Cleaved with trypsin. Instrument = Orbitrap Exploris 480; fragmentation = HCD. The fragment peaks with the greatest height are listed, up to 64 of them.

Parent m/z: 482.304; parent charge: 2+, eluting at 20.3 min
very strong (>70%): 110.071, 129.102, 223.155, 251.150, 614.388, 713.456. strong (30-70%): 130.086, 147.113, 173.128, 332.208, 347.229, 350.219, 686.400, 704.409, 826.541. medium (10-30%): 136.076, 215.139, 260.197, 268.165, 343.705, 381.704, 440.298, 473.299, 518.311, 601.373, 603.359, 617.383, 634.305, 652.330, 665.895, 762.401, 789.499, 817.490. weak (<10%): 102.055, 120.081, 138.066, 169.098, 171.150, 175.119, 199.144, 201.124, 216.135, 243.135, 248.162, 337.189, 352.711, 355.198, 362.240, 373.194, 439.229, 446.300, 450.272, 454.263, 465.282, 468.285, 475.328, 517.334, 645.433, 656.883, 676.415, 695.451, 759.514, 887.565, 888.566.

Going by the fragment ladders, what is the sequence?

For precursor m/z 482.304 and charge 2+: neutral mass 962.593 Da.

y series read C-terminus first; origin at water plus a proton (19.018):
y1 147.113: +128.095 = K
y2 260.197: +113.084 = L/I
y3 347.229: +87.032 = S
y4 446.300: +99.071 = V
y5 517.334: +71.034 = A
y6 614.388: +97.054 = P
y7 713.456: +99.068 = V
y8 826.541: +113.085 = L/I
Delta (MH+ - last y): 137.06 = H

For the b series, read from the N-terminus and start from a proton (1.007):
b2 251.150: +250.143 = possibly H + L/I (order not shown)
b3 350.219: +99.069 = V
b5 518.311: +168.092 = possibly A + P (order not shown)
b6 617.383: +99.072 = V
b7 704.409: +87.026 = S
b8 817.490: +113.081 = L/I
Subtract the last b ion from the whole peptide (MH+, less water): 128.10 = K

The assignment is HLVPAVSLK, and calculation gives its mass as 962.591 Da. Caveat: nothing in these steps tells L from I.

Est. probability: 0.99
Annotation:
  110.071 imm(H)
  129.102 y(1)-H2O
  130.086 y(1)-NH3
  147.113 y(1)
  169.098 internal-PA
  173.128 internal-SL-CO
  201.124 internal-SL
  215.139 y(4)-NH3^2+
  223.155 a(2)
  251.150 b(2)
  260.197 y(2)
  268.165 internal-VPA
  332.208 b(3)-H2O
  343.705 b(7)-H2O^2+
  347.229 y(3)
  350.219 b(3)
  352.711 b(7)^2+
  355.198 internal-PAVS
  446.300 y(4)
  468.285 internal-PAVSL
  473.299 parent-H2O^2+
  517.334 y(5)
  518.311 b(5)
  614.388 y(6)
  617.383 b(6)
  676.415 a(7)
  686.400 b(7)-H2O
  695.451 y(7)-H2O
  704.409 b(7)
  713.456 y(7)
  789.499 a(8)
  817.490 b(8)
  826.541 y(8)